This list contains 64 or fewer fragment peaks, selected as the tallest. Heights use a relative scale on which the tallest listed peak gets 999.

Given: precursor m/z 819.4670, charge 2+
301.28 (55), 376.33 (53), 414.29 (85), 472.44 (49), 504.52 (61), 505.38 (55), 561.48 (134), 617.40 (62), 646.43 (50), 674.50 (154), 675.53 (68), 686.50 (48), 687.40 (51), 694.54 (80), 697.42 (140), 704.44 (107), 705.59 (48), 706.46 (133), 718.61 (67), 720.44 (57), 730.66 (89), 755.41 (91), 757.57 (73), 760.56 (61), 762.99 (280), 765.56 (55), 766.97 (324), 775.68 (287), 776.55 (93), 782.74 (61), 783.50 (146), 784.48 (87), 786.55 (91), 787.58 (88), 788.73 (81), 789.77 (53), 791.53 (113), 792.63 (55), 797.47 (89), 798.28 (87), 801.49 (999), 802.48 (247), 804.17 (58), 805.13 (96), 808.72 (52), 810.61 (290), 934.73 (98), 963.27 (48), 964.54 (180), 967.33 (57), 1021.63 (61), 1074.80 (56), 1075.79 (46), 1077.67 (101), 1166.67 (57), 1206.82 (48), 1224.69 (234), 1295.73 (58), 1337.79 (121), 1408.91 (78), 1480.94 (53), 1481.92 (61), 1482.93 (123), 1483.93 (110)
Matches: {"(tmt)-AIFIFLSNAGAER": 0.99}
Mods: a TMT 6/10/11-plex tag on the N-terminus; Molecular formula: C73[13C]4H121N18[15N]O20; Monoisotopic mass: 1636.9140 Da; Explained intensity: 28%; Bonds covered: 7 of 12; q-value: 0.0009; From protein: Torsin-1A (Tor1a, Q9ER39); Protein positions: 202-214; Observed mass: 1636.919 Da; Order taken from the database: F5-L6, N8-A9, G10-R13
Annotation: 617.40: y6 | 704.44: y7 | 964.54: y9 | 1077.67: y10 | 1224.69: y11 | 1337.79: y12 | 301.28: b1 | 561.48: b3 | 674.50: b4 | 934.73: b6 | 1021.63: b7 | 1206.82: b9 | 686.50: y7-H2O | 687.40: y7-NH3 | 646.43: a4 | 414.29: b2 or y4-H2O | 810.61: precursor-H2O²⁺ | 675.53: b4+i | 705.59: y7+i

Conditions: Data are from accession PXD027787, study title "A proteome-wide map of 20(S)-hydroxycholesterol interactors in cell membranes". Origin (species): Mus musculus. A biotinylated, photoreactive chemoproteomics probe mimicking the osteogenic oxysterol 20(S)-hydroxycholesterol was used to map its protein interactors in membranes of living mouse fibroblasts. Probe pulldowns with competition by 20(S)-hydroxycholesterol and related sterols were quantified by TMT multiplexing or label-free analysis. The sample: strain: NIH3T3; material: cell lysate; extract: biotinylated 20(S)-hydroxycholesterol probe pulldown; method: TMT10plex labelling, real-time search. Protease used: trypsin. Fragmentation mode: CID. Fragments were measured at unit resolution, so match them within 0.5 m/z.